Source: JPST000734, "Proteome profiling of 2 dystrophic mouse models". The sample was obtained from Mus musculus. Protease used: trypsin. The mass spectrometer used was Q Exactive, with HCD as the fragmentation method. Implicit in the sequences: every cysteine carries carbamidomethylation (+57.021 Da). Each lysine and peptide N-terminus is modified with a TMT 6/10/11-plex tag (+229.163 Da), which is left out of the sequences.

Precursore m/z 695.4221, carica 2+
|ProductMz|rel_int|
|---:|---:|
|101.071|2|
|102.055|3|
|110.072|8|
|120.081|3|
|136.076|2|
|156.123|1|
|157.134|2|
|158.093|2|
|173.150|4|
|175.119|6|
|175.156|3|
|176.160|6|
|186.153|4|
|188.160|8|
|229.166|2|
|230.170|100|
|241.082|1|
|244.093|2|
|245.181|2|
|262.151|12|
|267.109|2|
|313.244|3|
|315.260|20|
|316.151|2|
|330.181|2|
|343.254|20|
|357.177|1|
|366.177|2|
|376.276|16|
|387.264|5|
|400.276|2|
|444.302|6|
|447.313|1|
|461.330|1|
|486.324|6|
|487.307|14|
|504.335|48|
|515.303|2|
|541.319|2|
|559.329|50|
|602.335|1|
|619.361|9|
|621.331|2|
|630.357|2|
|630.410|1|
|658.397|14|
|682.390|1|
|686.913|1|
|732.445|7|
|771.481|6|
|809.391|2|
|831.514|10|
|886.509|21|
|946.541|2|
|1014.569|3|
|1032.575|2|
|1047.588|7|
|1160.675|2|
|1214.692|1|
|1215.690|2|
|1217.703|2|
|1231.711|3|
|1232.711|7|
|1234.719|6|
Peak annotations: y1 at 376.276 | y2 at 504.335 | y3 at 619.361 | y4 at 732.445 | y5 at 831.514 | y6 at 946.541 | y7 at 1047.588 | b1 at 343.254 | b2 at 444.302 | b3 at 559.329 | b4 at 658.397 | b5 at 771.481 | b6 at 886.509 | b7 at 1014.569 | y2-H2O at 486.324 | y2-NH3 at 487.307 | y3-NH3 at 602.335 | b3-H2O at 541.319 | a1 at 315.260 | precursor-NH3^2 at 686.913 | int. DQ at 244.093 | int. TDV at 316.151 | int. LDQ at 357.177 | Imm-Q at 101.071 | whole tag at 230.170
Match: ITDVLDQK
Confidence in the match: almost certain
Modifications: only the fixed ones | Theoretical neutral mass: 1388.8281 Da | Matched intensity: 75% | Bonds covered: 7 of 7 | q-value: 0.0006 | Protein match: RUN and FYVE domain-containing protein 1 (Rufy1, Q8BIJ7) | Position in protein: 305-312 | Measured neutral mass: 1388.830 Da | Order not shown by the fragments: none